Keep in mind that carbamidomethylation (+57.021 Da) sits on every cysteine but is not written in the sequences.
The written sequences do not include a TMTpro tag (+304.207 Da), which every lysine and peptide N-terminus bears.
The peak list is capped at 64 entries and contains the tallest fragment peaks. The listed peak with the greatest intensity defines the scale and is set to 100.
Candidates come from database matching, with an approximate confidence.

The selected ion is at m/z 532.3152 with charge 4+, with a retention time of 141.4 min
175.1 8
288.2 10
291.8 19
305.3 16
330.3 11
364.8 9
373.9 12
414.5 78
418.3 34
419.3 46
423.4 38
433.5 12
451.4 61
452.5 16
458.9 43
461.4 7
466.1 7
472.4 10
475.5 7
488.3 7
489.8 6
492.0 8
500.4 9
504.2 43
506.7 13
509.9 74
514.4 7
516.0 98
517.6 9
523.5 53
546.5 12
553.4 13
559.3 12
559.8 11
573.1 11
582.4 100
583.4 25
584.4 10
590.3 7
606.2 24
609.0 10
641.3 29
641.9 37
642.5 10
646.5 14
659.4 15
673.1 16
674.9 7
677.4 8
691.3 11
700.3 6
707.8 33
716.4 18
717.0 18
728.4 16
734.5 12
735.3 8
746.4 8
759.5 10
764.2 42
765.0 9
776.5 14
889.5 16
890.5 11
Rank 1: AIGLSVADLAESIMK, 0.99
Modified residues: only the fixed ones
Formula: C82[13C]14H166N18[15N]4O28S
Calculated monoisotopic mass: 2125.2314 Da
Precursor mass error: +0.2 ppm
Bonds covered: 9 of 14
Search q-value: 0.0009
From protein: L-lactate dehydrogenase A chain (Ldha, P06151)
Residues: 251-265
Protein's organism: Mus musculus
Cleavage: one end was not made by the enzyme
Residues the ladder does not order: A1-G3, V6-A7, D8-L9, A10-E11
Annotated peaks:
- y2, 582.4
- y1, 451.4
- b7 2+, 458.9
- b13-H2O 2+, 764.2
- y9 2+ or b4-H2O, 641.3
- y2 iso1, 583.4
- y8 2+, 606.2
- y2 2+, 291.8
- b12 2+, 716.4
- b5-H2O, 728.4
- b11 2+, 673.1
- y1 iso1, 452.5
- b4, 659.4
- b3, 546.5
- y11 2+, 734.5
- b9 2+, 573.1
- y10 2+, 691.3
- b5, 746.4
- y3-H2O, 677.4
- y6 2+, 492.0
- a2, 461.4

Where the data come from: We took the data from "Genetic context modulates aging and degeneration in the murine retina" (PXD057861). Sample species: Mus musculus. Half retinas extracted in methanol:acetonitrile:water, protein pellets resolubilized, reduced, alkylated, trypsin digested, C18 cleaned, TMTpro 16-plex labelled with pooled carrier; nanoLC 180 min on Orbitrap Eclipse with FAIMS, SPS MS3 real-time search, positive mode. Sample conditions: material: retina; mixed conditions: nine mouse strains at 4, 12 and 18 months, both sexes, plus pooled carrier channel. The enzyme used for digestion was trypsin. Instrument: Orbitrap Eclipse (fragmentation by CID). Fragments were measured at unit resolution, so match them within 0.5 m/z.